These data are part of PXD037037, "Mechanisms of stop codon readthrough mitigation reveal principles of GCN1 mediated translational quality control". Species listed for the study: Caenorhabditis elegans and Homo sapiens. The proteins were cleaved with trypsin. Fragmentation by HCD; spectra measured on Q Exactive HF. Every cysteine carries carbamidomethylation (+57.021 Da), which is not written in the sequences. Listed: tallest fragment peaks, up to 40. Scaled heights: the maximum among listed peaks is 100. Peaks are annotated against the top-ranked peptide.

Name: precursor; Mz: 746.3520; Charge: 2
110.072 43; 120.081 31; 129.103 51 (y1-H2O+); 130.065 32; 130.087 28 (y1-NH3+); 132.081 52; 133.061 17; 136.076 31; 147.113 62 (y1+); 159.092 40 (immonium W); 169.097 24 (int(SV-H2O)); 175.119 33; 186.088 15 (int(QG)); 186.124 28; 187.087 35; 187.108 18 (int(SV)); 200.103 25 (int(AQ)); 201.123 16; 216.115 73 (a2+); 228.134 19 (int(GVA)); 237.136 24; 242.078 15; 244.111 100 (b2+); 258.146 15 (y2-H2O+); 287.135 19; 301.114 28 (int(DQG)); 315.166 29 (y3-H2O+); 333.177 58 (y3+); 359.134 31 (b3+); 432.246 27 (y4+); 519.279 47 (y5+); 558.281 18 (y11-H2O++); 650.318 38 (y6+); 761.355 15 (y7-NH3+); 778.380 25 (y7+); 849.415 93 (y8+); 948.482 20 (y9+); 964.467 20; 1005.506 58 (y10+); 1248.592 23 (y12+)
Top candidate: GWDQGVAQMSVGEK
Conf.: 99%
Next best: none close
Molecular formula: C63H98N18O22S; Theoretical neutral mass: 1490.6824 Da; Explained intensity: 71%; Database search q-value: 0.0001; Neutral mass: 1490.689 Da